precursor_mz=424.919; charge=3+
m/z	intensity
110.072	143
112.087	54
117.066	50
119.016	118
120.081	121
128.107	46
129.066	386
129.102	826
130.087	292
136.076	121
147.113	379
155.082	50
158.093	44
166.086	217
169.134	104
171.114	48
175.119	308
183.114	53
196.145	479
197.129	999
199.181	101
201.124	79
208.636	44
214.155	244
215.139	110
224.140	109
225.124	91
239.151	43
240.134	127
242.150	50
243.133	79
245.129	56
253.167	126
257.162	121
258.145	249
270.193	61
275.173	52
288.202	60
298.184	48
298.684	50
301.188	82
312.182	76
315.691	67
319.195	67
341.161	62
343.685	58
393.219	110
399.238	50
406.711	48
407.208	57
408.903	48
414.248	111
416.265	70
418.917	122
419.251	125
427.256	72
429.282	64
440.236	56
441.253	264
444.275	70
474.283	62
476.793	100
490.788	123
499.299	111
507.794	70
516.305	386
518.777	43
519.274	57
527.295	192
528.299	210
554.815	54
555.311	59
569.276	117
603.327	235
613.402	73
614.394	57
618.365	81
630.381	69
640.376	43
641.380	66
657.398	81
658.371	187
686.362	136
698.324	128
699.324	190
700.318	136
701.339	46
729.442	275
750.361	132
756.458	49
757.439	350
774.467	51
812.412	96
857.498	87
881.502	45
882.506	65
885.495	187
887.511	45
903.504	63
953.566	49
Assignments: imm. R-NH3 = 112.087, imm. F = 120.081, y1-H2O = 129.102, y1-NH3 = 130.087, y1 = 147.113, a2 = 214.155, b2-H2O = 224.140, b2-NH3 = 225.124, b2 = 242.150, y2-H2O = 257.162, y2-NH3 = 258.145, y2 = 275.173, b6-H2O²⁺ = 319.195, int. GSLR = 414.248, prec-H2O³⁺ = 418.917, prec-NH3³⁺ = 419.251, b8-H2O²⁺ = 441.253, y7²⁺ = 444.275, b9-H2O²⁺ = 490.788, y9-NH3²⁺ = 507.794, y9²⁺ = 516.305, b10-H2O²⁺ = 554.815, b10-NH3²⁺ = 555.311, y5 = 618.365, y6-NH3 = 757.439, y6 = 774.467, b8-H2O = 881.502
Proposed peptide: QIGSLRPFVQK (prob. 99%)
Modified residues: none | Elemental formula: C58H97N17O15 | Intensity explained: 35% | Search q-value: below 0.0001 | Species: Homo sapiens | Residues whose order the peaks leave open: Q1-I2, G3-S4, P7-V9

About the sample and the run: Origin (species): Homo sapiens. The sample: material: integrin adhesion complexes from keratinocytes; time: 72 h culture; extract: DTBP-crosslinked integrin adhesion complex isolation, in-gel trypsin digestion. The digest was prepared with trypsin. The data come from Q Exactive HF.